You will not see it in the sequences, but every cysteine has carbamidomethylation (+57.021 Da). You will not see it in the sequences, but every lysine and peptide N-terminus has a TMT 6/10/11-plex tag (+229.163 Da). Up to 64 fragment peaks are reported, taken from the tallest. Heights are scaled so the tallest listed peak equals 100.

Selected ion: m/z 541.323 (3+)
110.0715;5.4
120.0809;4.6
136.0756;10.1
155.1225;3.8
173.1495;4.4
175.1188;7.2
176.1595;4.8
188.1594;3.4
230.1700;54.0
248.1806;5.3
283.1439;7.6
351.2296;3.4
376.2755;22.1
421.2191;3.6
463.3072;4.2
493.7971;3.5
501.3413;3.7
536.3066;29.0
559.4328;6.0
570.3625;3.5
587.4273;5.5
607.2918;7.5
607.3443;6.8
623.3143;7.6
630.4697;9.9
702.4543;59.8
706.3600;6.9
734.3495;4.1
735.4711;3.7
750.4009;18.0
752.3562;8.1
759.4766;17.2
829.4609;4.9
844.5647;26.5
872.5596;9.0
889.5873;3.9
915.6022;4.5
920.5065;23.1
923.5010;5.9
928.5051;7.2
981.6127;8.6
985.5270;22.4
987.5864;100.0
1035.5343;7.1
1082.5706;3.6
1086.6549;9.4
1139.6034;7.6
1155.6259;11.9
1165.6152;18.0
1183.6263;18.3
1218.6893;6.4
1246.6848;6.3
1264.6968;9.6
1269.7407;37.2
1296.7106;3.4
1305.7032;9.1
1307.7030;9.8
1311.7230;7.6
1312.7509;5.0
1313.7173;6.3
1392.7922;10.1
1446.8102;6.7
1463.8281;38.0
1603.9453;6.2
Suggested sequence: KDGIDVCK
Assignment confidence: very high
Mods: only the fixed ones; Calculated mass: 1620.9478 Da; Backbone bonds with an ion: 7 of 7; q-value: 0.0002; Measured neutral mass: 1620.947 Da; Order not shown by the fragments: none
Fragment annotation:
mz,ion
376.2755,y1
536.3066,y2
750.4009,y4
920.5065,y6
1035.5343,y7
587.4273,b1
702.4543,b2
759.4766,b3
872.5596,b4
987.5864,b5
1086.6549,b6
1246.6848,b7
559.4328,a1
844.5647,a4
1218.6893,a7
230.1700,tag ion

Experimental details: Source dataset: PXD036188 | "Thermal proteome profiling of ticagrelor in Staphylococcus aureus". The biological source of the sample is Staphylococcus aureus. Sample details: tmt mix: ticagrelor doses and temperatures (2D thermal proteome profiling). Enzymatic digestion was performed using trypsin. The mass spectrometer used for acquisition was Q Exactive.